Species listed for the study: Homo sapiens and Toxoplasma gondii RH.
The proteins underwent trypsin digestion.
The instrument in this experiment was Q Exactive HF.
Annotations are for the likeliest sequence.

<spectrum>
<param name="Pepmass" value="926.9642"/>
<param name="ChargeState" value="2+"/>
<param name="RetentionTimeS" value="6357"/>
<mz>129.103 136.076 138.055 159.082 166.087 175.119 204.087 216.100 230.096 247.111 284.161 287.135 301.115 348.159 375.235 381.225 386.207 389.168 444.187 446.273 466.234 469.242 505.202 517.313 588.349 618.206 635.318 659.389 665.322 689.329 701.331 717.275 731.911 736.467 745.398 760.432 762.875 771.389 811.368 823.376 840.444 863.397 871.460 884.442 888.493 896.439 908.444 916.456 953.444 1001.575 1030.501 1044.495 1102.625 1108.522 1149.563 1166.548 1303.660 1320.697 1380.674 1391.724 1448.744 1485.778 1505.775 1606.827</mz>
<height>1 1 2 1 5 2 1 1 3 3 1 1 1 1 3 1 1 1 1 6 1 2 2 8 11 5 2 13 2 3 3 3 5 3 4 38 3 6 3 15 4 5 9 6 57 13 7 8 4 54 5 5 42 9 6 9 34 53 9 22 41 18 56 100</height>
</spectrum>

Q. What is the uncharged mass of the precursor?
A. Take the m/z, subtract 1.00728, multiply what remains by 2, and you get 1851.914 Da.

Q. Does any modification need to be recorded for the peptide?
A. Yes, the peptide is modified: oxidation on M2 and dioxidation on W7.

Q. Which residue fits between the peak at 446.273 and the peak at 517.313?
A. That is a gap of 71.040, so it matches alanine (A) (residue mass 71.037).

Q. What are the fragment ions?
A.
  175.119 y1
  375.235 y3
  446.273 y4
  517.313 y5
  588.349 y6
  659.389 y7
  760.432 y8
  888.493 y9
  1001.575 y10
  1102.625 y11
  1320.697 y12
  1391.724 y13
  1448.744 y14
  1505.775 y15
  1606.827 y16
  247.111 b2
  348.159 b3
  871.460 y9-NH3
  1303.660 y12-NH3
  284.161 b3-CH4SO
  444.187 b5-H2O
  469.242 b6-CH4SO
  216.100 TGG internal
  287.135 TGGA internal

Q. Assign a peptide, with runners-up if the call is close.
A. VM(ox)TGGAW(diox)TLQTAAAATVR
Estimated probability: 0.90

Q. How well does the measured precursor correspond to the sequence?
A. Error in ppm: -0.6 (calculated m/z 926.9647).